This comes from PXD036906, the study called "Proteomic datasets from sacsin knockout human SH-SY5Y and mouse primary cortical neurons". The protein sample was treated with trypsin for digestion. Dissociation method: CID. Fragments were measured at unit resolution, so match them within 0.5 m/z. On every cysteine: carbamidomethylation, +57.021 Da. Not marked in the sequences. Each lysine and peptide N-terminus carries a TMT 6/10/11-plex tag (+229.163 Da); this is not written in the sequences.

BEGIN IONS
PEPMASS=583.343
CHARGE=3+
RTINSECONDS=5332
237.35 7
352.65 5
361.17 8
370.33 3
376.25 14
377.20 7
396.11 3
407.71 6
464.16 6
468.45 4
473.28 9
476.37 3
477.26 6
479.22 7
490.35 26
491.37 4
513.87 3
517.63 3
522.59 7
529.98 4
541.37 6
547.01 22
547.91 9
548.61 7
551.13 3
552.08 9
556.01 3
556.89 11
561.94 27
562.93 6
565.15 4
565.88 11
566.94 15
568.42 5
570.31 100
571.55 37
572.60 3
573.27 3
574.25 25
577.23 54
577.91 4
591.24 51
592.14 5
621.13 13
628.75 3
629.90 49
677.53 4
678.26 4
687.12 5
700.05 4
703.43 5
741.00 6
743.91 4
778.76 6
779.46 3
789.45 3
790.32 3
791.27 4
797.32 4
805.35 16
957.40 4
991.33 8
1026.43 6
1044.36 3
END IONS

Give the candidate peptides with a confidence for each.
* ILAVNGCSITNK - near certain, 99%

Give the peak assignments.
376.25 is y1 | 473.28 is y2-NH3 | 476.37 is y6^2+ | 490.35 is y2 | 491.37 is y2 isotope | 561.94 is y8^2+ | 570.31 is b9-H2O^2+ | 574.25 is y3-NH3 | 577.23 is precursor-H2O^3+ | 591.24 is y3 | 592.14 is y3 isotope | 621.13 is b10-H2O^2+ | 629.90 is b10^2+ | 703.43 is y11^2+ | 957.40 is b7

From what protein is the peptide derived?
Membrane-associated guanylate kinase, WW and PDZ domain-containing protein 1 (Magi1, Q6RHR9), residues 1039 to 1050.

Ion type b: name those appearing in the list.
b7 and b10.

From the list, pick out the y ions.
y1, y2, y3, y6, y8 and y11.

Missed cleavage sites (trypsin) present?
None were missed.